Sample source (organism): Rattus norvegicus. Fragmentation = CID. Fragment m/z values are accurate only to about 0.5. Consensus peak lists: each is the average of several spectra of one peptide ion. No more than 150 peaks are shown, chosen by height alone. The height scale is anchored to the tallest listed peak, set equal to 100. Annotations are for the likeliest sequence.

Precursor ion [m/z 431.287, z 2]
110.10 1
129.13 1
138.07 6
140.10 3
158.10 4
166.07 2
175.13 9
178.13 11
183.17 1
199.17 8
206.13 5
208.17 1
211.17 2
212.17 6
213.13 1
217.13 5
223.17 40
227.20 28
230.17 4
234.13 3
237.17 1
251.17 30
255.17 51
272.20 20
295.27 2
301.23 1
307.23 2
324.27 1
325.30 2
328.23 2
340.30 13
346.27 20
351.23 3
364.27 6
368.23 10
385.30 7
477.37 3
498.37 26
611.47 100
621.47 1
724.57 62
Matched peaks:
ion	m/z
y1+ +R	175.13
y2+ +P	272.20
y3+ +L	385.30
y4+ +L	498.37
y5+ +L	611.47
y6+ +L	724.57
b2+ +HL	251.17
b3+ +L	364.27
b4+ +L	477.37
y1-NH3+	158.10
y2-NH3+	255.17
y3-NH3+	368.23
b2-NH3+	234.13
b3-H2O+	346.27
a2+	223.17
Top candidate: HLLLLPR, 0.70; HIIIIPR, 0.30